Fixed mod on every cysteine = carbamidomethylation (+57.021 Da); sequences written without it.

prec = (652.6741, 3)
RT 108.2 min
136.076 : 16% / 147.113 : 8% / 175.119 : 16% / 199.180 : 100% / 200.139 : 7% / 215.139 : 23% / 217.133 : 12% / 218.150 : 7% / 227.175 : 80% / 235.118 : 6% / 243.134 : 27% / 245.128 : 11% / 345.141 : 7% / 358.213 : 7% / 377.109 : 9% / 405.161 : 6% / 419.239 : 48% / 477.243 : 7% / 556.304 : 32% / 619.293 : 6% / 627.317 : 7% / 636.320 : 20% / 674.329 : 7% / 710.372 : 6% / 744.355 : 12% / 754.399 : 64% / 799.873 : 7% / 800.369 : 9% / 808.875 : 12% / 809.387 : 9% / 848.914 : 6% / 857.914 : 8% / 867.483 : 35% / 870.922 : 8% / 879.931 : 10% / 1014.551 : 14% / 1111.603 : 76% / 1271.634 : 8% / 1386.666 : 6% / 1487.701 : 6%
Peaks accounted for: 175.119 (y1), 419.239 (y3), 556.304 (y4), 754.399 (y6), 867.483 (y7), 1014.551 (y8), 1111.603 (y9), 1271.634 (y10), 636.320 (y10^2+), 1386.666 (y11), 1487.701 (y12), 744.355 (y12^2+), 808.875 (y13^2+), 227.175 (b2), 627.317 (y10-H2O^2+), 799.873 (y13-H2O^2+), 800.369 (y13-NH3^2+), 199.180 (a2), 215.139 (internal LT), 217.133 (internal PF-CO), 235.118 (internal PH), 243.134 (internal IE), 245.128 (internal PF), 358.213 (internal PFL), 377.109 (internal TDC), 405.161 (internal CPF)
Peptide call: LLIETDCPFLTPHPFR (confident, 99%)
Molecular formula: C91H138N22O24S; Calculated monoisotopic mass: 1954.9975 Da; Matched intensity: 86%; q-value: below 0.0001; Protein: Metal-dependent DNase (BATR1942_18805, A0ABM5M3G0); Position in protein: 198-213; Organism: Bacillus atrophaeus; Order not shown by the fragments: T11-P12, P14-F15

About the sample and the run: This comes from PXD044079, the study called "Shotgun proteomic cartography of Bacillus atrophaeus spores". Sample organism: Bacillus atrophaeus ATCC 9372. Experimental condition: strain: ATCC 9372; material: spores; extract: SDS-PAGE single band, trypsin digest. Proteins were subjected to digestion with trypsin. The experiment used Q Exactive HF as its mass spectrometer.